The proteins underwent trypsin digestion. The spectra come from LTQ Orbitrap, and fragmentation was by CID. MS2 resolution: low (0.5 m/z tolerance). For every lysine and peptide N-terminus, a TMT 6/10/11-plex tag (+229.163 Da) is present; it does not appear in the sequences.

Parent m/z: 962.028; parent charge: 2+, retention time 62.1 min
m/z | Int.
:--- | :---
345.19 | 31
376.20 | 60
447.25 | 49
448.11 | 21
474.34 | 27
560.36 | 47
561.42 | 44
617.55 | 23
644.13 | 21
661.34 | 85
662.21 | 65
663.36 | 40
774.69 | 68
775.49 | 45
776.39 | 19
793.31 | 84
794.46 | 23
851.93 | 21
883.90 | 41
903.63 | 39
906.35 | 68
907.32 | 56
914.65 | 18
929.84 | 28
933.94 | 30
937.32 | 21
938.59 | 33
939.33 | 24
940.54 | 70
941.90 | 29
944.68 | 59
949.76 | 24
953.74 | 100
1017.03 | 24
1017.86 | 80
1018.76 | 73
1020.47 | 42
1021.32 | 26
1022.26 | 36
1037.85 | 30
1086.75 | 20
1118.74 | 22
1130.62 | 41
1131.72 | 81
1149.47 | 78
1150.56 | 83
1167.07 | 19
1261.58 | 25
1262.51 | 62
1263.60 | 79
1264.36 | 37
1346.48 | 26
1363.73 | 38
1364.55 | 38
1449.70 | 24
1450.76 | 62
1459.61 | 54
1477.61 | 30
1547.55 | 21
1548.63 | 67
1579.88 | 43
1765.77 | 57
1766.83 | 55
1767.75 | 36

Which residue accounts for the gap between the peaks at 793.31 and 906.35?
The residue mass of leucine or isoleucine (L/I) is 113.08, which matches the gap of 113.04.

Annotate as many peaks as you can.
376.20: y1+ +K, 447.25: y2+ +A, 560.36: y3+ +L, 661.34: y4+ +T, 903.63: y6+ +EI, 1130.62: y8+ +IN, 1261.58: y9+ +M, 1449.70: y11+ +ST, 345.19: b1+ +D, 474.34: b2+ +E, 793.31: b5+ +STM, 906.35: b6+ +I, 1020.47: b7+ +N, 1149.47: b8+ +E, 1262.51: b9+ +I, 1363.73: b10+ +T, 644.13: b4-H2O+, 1346.48: b10-NH3+, 794.46: b5+ isotope, 1021.32: b7+ isotope, 1364.55: b10+ isotope

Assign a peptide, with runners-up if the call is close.
- DESTMINEITLAK, 0.99

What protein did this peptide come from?
Protein PRR14L (PRR14L, Q5THK1), residues 1439 to 1451.

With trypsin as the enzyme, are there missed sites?
None were missed.